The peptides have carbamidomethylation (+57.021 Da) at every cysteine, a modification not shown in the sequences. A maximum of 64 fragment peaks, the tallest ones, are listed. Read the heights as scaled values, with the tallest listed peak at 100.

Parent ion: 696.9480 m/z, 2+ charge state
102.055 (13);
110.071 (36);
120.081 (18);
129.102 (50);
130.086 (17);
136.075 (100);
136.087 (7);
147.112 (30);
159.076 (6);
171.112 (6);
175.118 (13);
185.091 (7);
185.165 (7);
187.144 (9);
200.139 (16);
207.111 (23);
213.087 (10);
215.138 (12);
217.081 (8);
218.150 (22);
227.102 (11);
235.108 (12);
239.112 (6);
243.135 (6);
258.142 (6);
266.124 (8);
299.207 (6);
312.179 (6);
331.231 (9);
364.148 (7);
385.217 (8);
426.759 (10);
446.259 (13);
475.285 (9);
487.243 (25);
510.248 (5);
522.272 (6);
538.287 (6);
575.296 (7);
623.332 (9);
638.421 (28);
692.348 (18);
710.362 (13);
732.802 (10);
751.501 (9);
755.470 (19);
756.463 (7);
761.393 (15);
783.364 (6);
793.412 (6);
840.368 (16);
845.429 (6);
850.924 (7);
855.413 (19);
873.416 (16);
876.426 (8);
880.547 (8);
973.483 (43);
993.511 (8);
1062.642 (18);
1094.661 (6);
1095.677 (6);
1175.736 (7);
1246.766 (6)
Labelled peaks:
| m/z | ion |
|---|---|
| 102.055 | E immonium |
| 129.102 | y1-H2O |
| 130.086 | y1-NH3 |
| 147.112 | y1 |
| 200.139 | y2-H2O |
| 218.150 | y2 |
| 299.207 | b3 |
| 331.231 | y3 |
| 426.759 | b8 2+ |
| 475.285 | b9 2+ |
| 638.421 | y6 |
| 751.501 | y7 |
| 755.470 | b7 |
| 880.547 | y8 |
| 1062.642 | b10 |
| 1094.661 | y10 |
| 1175.736 | b11 |
| 1246.766 | b12 |
Proposed peptide: KGITLELPPIIAK [99%]
PTMs: none | Theoretical neutral mass: 1391.8752 Da | Error: +4.5 ppm | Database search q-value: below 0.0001 | Taxon: Bacillus atrophaeus | Neutral mass: 1391.881 Da
Looks chimeric with: HQLMLSYLEPDSVEGIEK [z=3] - b2 266.124, y4 446.259, b4 510.248, y5 575.296, b5 623.332, b6 710.362, y8 876.426, y9 973.483

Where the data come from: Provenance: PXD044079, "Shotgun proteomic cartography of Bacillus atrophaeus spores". Species sampled: Bacillus atrophaeus ATCC 9372. Experimental condition: strain: ATCC 9372; material: spores; extract: SDS-PAGE single band, trypsin digest. Proteolysis: trypsin. What were the spectra measured on? Q Exactive HF.